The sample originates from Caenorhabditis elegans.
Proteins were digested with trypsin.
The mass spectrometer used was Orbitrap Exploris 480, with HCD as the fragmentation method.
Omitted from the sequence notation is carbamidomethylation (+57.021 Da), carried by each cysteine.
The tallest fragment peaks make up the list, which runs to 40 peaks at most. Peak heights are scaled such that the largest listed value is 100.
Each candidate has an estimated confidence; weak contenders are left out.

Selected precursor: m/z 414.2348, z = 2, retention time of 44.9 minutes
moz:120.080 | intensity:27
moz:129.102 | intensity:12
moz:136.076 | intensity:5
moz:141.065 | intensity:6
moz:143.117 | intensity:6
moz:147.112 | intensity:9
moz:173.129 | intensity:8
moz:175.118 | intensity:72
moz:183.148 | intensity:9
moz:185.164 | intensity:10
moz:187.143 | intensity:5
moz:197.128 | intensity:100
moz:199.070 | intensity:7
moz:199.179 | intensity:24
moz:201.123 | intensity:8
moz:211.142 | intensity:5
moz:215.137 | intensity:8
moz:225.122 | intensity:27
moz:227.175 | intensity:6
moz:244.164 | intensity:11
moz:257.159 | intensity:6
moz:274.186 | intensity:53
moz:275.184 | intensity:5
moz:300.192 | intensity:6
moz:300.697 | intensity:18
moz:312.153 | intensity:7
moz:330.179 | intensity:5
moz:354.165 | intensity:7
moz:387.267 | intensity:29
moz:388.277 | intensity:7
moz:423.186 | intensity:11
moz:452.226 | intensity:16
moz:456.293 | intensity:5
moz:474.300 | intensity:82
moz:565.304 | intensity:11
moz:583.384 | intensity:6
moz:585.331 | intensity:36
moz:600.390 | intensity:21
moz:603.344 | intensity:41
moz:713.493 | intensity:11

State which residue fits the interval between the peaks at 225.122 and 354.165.
The match is glutamate (E): gap 129.043, residue mass 129.043.

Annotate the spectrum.
y1 +R: 175.118
y2 +V: 274.186
y3 +L: 387.267
y4 +S: 474.300
y5 +E: 603.344
b2 +(pyro)-QL: 225.122
b3 +E: 354.165
y2-NH3: 257.159
y4-H2O: 456.293
y5-H2O: 585.331
b4-H2O: 423.186
a2: 197.128
internal-SL-CO: 173.129
internal-SL: 201.123
internal-SLV: 300.192

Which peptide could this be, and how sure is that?
(pyro)-QLESLVR (near certain)

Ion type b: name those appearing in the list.
b2 and b3.

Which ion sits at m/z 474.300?
The m/z 474.300 peak is y4, meaning the last 4 residues (SLVR), charge 1+.

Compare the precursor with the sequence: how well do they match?
theoretical_mz=414.2347; error=+0.2 ppm.